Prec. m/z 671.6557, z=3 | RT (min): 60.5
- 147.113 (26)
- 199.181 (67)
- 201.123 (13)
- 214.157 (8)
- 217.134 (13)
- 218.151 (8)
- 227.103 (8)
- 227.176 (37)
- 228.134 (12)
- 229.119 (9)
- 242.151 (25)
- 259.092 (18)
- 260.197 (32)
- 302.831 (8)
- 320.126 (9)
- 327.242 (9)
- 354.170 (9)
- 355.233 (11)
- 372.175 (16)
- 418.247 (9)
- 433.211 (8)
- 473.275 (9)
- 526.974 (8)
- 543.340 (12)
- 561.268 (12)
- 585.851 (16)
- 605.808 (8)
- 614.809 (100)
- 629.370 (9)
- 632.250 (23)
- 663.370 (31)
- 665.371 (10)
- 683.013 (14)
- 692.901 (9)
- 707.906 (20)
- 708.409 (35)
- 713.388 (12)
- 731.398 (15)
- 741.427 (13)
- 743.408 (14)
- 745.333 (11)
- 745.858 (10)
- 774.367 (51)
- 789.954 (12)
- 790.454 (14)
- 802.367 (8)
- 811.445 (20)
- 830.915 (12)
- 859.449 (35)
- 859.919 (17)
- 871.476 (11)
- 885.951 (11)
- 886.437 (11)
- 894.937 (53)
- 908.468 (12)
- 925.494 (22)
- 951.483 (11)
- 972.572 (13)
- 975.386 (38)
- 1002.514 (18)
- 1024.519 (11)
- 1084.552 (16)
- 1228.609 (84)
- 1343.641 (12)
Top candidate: KDASDDLDDLNFFNQKK
Confidence in the match: high, 90%
PTMs: none
Formula: C87H133N23O32
Error: -1.7 ppm
Explained intensity: 13%
Backbone bonds with an ion: 6 of 16
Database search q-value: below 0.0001
Measured neutral mass: 2011.945 Da
What each peak is:
ion	m/z
y1	147.11
b2-NH3	227.10
b6	632.25
b7	745.33
y6	811.45
y7-NH3	908.47
y7	925.49
b9	975.39
Probably co-isolated: ILAGLGFDPEMQNRPTQK (3+, m/z 672.35): b2 227.18, b4 355.23, y5 629.37, y7 871.48, y8 1002.51, y10 1228.61, y11 1343.64

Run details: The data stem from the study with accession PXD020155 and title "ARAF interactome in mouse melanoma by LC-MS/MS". Sample source (organism): Mus musculus. Sample conditions: strain: NRAS-mutated mouse melanoma cells; material: cultured melanoma cells; medium: HAM F-12 with 10% fetal bovine serum; extract: anti-ARAF immunoprecipitation, on-bead tryptic digest. Digestion: trypsin. Setup: Q Exactive HF-X, HCD.